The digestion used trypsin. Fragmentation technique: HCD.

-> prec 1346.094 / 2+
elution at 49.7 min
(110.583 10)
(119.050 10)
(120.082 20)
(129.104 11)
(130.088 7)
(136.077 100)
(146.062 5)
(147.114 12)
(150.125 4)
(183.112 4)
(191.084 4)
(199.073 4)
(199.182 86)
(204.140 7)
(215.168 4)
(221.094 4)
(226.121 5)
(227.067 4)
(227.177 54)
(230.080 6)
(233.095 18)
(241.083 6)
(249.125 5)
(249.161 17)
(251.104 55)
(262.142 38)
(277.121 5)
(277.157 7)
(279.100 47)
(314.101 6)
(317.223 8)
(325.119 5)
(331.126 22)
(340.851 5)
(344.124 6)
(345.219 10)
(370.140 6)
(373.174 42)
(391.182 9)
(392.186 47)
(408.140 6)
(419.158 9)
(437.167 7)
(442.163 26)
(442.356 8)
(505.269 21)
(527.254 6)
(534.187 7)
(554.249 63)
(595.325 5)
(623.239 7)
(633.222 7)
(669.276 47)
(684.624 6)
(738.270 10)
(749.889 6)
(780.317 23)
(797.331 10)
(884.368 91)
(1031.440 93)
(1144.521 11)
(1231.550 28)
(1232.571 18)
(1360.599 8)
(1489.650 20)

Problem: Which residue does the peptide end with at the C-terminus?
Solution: K, that is, lysine.

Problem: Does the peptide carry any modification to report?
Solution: None to report.

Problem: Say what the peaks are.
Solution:
y_1 147.114
y_2 262.142
y_3 391.182
y_4 554.249
y_5 669.276
y_6 797.331
y_7 884.368
y_8 1031.440
y_9 1144.521
y_10 1231.550
y_11 1360.599
y_12 1489.650
b_2 227.177
b_4 505.269
y_1-H2O 129.104
y_1-NH3 130.088
y_3-H2O 373.174
y_6-NH3 780.317
a_2 199.182
YG internal 221.094
DN internal 230.080
FE-CO internal 249.125
IY-CO internal 249.161
YD-CO internal 251.104
FE internal 277.121
IY internal 277.157
YD internal 279.100
TDN internal 331.126
IYD internal 392.186
DYE internal 408.140
DYGT internal 437.167
YDY internal 442.163
immonium F 120.082
immonium Y 136.077

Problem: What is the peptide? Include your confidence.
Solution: IIYDYGTDNFEESIFSQDYEDK [very strong]